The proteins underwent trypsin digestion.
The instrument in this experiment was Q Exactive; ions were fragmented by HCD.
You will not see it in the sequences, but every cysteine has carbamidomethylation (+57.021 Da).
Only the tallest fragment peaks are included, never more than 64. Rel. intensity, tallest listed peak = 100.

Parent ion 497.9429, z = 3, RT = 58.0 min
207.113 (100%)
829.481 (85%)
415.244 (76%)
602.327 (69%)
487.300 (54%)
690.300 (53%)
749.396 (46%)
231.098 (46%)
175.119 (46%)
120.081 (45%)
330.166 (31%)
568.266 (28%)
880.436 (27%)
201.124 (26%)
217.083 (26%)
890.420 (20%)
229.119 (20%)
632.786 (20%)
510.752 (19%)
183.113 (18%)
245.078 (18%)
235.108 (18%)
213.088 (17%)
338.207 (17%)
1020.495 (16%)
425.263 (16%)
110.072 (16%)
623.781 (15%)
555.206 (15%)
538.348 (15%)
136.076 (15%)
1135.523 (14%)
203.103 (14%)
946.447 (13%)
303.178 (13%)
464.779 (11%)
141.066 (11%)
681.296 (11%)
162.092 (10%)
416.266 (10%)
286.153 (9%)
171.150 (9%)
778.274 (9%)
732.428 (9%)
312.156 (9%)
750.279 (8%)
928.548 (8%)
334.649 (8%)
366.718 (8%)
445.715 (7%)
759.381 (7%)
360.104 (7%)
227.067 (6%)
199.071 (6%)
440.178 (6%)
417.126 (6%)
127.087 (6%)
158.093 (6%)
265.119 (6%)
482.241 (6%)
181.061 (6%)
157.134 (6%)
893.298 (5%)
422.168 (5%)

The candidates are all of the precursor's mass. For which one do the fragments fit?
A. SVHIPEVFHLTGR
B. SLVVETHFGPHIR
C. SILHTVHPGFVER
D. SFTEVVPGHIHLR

(D)
Matched b and y ions: 3 for A, 3 for B, 2 for C and 11 for D.

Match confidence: 0.99
Labelled peaks: 110.072: Imm-H, 120.081: Imm-F, 158.093: y1-NH3, 175.119: y1, 207.113: a2, 235.108: b2, 312.156: int(TEV-H2O), 330.166: int(TEV), 338.207: y5^2, 366.718: y6^2, 415.244: y7^2, 425.263: y3, 464.779: y8^2, 538.348: y4, 732.428: y6, 829.481: y7, 928.548: y8